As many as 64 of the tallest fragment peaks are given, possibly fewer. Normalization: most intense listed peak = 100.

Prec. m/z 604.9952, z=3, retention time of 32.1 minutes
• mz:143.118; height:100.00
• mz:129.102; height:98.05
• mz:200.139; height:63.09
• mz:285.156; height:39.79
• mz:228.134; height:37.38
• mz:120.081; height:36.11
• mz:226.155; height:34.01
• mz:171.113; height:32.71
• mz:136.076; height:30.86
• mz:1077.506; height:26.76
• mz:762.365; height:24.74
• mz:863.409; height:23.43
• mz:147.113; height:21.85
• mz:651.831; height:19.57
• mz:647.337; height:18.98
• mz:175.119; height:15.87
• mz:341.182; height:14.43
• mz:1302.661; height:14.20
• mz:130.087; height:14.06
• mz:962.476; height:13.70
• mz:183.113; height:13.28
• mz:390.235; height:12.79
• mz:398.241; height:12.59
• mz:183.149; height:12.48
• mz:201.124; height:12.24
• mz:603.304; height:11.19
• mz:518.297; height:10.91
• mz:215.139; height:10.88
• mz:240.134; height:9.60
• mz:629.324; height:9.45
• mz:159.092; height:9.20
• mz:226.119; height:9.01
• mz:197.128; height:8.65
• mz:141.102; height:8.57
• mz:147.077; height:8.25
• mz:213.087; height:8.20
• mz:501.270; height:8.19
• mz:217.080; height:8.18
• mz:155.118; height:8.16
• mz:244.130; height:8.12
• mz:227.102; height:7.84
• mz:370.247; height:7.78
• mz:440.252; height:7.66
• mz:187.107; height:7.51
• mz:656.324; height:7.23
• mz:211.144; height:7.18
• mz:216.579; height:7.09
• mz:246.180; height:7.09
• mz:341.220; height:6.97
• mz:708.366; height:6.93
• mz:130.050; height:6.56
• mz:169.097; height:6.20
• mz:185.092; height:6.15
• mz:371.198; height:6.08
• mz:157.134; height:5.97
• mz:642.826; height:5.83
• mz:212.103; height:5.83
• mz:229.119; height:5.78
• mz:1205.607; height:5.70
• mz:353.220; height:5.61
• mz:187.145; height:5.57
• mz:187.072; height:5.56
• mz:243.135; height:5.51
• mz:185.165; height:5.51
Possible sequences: {"GINILPKDVTDEQGSVK": "very strong"}
Elemental formula: C78H133N21O28
Calculated mass: 1811.9629 Da
Share of listed intensity explained: 76%
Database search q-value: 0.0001
Protein: 40S ribosomal protein (AA0117_g4403, A0A4Q4NJR7)
Residues: 14-30
Order not shown by the fragments: G1-I2, G14-S15
Interpreted peaks:
- 143.118: a2
- 129.102: y1-18
- 200.139: int. IN-28
- 285.156: b3
- 228.134: int. IN
- 226.155: int. PK
- 171.113: b2
- 1077.506: y10
- 762.365: y7
- 863.409: y8
- 147.113: y1
- 651.831: y12(2+)
- 647.337: y6
- 341.182: int. PKD
- 1302.661: y12
- 130.087: y1-17
- 962.476: y9
- 183.113: int. VT-18
- 390.235: y4
- 398.241: b4
- 183.149: int. LP-28
- 201.124: int. VT
- 603.304: y11(2+)
- 518.297: y5
- 629.324: y6-18
- 501.270: y5-17
- 217.080: int. TD
- 244.130: int. KD
- 370.247: a4
- 440.252: int. PKDV
- 187.107: y4-17(2+)
- 656.324: int. PKDVTD
- 211.144: int. LP
- 246.180: y2
- 341.220: int. INI
- 708.366: y13(2+)
- 642.826: y12-18(2+)
- 1205.607: y11

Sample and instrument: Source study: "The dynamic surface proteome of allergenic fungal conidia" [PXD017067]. Enzymatic digestion was performed using trypsin. Data were collected on Q Exactive.